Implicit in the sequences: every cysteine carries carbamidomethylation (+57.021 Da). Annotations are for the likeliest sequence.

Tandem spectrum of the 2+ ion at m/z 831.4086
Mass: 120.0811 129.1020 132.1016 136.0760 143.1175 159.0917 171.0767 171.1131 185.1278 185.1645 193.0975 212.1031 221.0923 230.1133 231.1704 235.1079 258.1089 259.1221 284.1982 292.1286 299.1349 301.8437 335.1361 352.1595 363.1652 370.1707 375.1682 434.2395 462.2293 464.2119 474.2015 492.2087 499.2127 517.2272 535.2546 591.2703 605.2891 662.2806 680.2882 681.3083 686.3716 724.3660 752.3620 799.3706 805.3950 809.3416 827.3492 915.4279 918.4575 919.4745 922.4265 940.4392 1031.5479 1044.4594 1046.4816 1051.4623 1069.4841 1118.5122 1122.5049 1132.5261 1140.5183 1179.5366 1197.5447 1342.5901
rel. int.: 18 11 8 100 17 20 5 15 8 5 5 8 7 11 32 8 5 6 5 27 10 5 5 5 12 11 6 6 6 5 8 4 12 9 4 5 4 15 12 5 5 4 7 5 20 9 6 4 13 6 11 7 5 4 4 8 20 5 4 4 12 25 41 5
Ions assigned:
  132.1016 y1
  231.1704 y2
  230.1133 b3
  517.2272 b6
  680.2882 b7
  827.3492 b8
  940.4392 b9
  1069.4841 b10
  1140.5183 b11
  1197.5447 b12
  284.1982 y3-H2O
  212.1031 b3-H2O
  299.1349 b4-H2O
  370.1707 b5-H2O
  499.2127 b6-H2O
  662.2806 b7-H2O
  809.3416 b8-H2O
  922.4265 b9-H2O
  1122.5049 b11-H2O
  1179.5366 b12-H2O
  1342.5901 b13-H2O
  143.1175 internal AV-CO
  171.1131 internal AV
  193.0975 internal GY-CO
  221.0923 internal GY
  235.1079 internal YA
  258.1089 internal EAG
  292.1286 internal AGY
  363.1652 internal AGYA
  120.0811 immonium F
  136.0760 immonium Y
Likeliest peptide: GATSAEYFLEAGYAVL
Certainty: 99%
Not ruled out: none in contention
PTMs: none
Chemical formula: C77H112N16O25
Calculated mass: 1660.7985 Da
Cleavages seen: 10 of 15
Protein: Phosphopantothenate-cysteine ligase (SMACR_05243, A0A8S8ZTD0)
Observed mass: 1660.803 Da
Cleavage: one end was not made by the enzyme
Stretches of unproven order: G1-T3, S4-E6, Y13-A14

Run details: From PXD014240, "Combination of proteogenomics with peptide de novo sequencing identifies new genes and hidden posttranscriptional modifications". The sample originates from Sordaria macrospora. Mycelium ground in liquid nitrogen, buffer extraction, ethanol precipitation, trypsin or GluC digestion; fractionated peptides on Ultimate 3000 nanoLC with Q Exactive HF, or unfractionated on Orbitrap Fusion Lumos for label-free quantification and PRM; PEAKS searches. Sample details: strain: R19027 (wild type); genotype: wild type; genome: PRJNA391581; material: mycelium; time: 7 days; medium: BMM liquid medium; method: trypsin digestion, pH 8. The digesting enzyme was trypsin.